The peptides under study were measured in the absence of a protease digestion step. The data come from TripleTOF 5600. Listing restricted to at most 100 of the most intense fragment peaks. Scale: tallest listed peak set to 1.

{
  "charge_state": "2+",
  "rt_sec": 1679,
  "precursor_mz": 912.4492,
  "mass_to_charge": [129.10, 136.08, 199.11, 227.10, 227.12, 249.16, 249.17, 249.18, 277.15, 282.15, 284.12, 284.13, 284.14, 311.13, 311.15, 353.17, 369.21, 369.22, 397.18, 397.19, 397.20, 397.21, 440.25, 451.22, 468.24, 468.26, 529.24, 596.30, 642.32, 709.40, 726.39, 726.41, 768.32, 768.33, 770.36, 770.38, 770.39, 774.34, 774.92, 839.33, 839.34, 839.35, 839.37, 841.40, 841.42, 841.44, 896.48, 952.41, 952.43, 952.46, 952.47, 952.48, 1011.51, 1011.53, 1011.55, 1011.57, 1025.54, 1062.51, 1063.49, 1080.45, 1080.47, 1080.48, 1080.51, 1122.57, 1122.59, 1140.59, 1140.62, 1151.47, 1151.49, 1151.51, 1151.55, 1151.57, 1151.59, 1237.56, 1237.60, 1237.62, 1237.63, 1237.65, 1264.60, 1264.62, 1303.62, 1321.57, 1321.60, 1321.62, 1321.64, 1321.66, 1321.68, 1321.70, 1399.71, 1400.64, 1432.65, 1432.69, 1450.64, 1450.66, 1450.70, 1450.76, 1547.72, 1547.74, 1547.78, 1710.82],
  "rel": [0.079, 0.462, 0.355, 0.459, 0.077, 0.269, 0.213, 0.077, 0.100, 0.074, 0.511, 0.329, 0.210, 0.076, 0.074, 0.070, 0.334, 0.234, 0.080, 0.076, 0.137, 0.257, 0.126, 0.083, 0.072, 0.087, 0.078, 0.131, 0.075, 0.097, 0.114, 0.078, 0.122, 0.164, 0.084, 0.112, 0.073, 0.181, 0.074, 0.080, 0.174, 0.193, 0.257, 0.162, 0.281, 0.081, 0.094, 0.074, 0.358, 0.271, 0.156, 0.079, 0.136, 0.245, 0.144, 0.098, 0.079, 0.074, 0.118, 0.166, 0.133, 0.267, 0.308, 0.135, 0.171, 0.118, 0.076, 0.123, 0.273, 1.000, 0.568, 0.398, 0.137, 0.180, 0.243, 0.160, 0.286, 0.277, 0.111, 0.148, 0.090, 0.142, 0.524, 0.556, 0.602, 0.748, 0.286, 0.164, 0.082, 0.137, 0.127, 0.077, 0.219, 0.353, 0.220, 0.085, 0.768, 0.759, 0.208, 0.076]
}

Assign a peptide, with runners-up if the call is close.
LYPEGLAQLARADDYE
P(correct): 0.99

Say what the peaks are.
* 1547.74 = y14
* 1321.64 = y12
* 1151.55 = y10
* 136.08 = imm(Y)
* 952.43 = y8
* 1450.66 = y13
* 284.13 = internal PEG
* 249.16 = a2
* 1080.48 = y9
* 839.35 = y7
* 1264.62 = y11
* 1432.65 = y13-H2O
* 768.32 = y6
* 1063.49 = y9-NH3
* 726.39 = b7-H2O
* 277.15 = b2
* 1303.62 = y12-H2O
* 311.13 = y2
* 1710.82 = y15
* 1062.51 = y9-H2O

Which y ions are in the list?
y2, y6, y7, y8, y9, y10, y11, y12, y13, y14 and y15.

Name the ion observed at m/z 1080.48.
m/z 1080.48 is identified as y9, representing the last 9 residues (QLARADDYE), charge 1+.